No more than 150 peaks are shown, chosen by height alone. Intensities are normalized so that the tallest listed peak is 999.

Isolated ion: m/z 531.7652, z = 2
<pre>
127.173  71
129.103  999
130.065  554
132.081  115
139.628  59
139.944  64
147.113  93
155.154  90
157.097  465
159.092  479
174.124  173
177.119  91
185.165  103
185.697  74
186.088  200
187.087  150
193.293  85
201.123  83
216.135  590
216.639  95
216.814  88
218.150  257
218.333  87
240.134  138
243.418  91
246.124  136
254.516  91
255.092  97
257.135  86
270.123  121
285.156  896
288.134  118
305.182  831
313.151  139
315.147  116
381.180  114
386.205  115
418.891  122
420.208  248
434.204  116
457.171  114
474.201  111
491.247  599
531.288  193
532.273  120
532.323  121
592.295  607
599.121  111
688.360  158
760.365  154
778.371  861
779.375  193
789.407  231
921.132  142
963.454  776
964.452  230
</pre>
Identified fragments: 218.15 is y2 +KA; 305.18 is y3 +S; 420.21 is y4 +D; 491.25 is y5 +A; 246.12 is y5^2+; 592.30 is y6 +T; 778.37 is y7 +W; 963.45 is y9 +GQ; 157.10 is b2 +VG; 285.16 is b3 +Q; 201.12 is y2-NH3; 760.37 is y7-H2O; 381.18 is y7-NH3^2+; 129.10 is a2; 186.09 is int. GQ; 216.14 is int. SK; 270.12 is int. WT-H2O; 288.13 is int. WT; 315.15 is int. QW; 474.20 is int. WTAD; 159.09 is imm W; 779.38 is y7 isotope; 964.45 is y9 isotope
Peptide candidates:
#1 VGQWTADSKA	confident
Modified residues: none
Molecular formula: C46H71N13O16
Mass error: +1.6 ppm
Cleavages seen: 8 of 9
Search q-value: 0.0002
Protein match: Phage tail protein (THSYN_15330, A0A2K8U9E4)
Residues: 621-630
Taxon: Candidatus Thiodictyon
Observed mass: 1061.516 Da
Stretches of unproven order: K9-A10

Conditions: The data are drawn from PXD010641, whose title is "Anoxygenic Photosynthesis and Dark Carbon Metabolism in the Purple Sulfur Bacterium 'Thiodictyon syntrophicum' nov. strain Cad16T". In terms of species, the sample is from Candidatus Thiodictyon syntrophicum str. Cad16. Sample details: strain: Cad16T; genome: GCA_002813775.1; material: cells from in situ dialysis bag culture; medium: autotrophic Pfennig's medium II; setting: Lake Cadagno chemocline, in situ. Digestion: trypsin. The instrument was Q Exactive, and the fragmentation method was HCD.